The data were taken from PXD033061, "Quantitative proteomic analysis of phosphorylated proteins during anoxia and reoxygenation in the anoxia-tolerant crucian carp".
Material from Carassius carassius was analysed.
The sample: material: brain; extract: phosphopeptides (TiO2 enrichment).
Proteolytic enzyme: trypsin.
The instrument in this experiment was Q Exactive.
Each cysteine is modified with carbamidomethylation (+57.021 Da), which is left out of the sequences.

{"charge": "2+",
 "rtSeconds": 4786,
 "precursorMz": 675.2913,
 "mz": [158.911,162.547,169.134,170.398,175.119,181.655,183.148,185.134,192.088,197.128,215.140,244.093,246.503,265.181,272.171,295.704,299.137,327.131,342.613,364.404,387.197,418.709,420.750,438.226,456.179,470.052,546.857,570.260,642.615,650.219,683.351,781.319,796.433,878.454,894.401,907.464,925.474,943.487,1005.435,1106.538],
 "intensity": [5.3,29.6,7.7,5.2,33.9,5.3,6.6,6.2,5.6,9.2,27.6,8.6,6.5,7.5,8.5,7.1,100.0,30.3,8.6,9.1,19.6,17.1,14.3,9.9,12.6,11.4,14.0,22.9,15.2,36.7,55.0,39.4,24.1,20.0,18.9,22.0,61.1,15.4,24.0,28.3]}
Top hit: NET(+79.97)EVKLQT(+79.97)K (95%)
Molecular formula: C50H90N14O25P2 | Monoisotopic mass: 1348.5677 Da | Precursor error: +0.3 ppm | Backbone bonds with an ion: 5 of 9
Fragment assignments: 244.093 -> b2, 327.131 -> b3-H3PO4, 456.179 -> y3, 781.319 -> b6, 796.433 -> y6, 894.401 -> b7, 907.464 -> y7-H2O, 925.474 -> y7, 1005.435 -> b8-NH3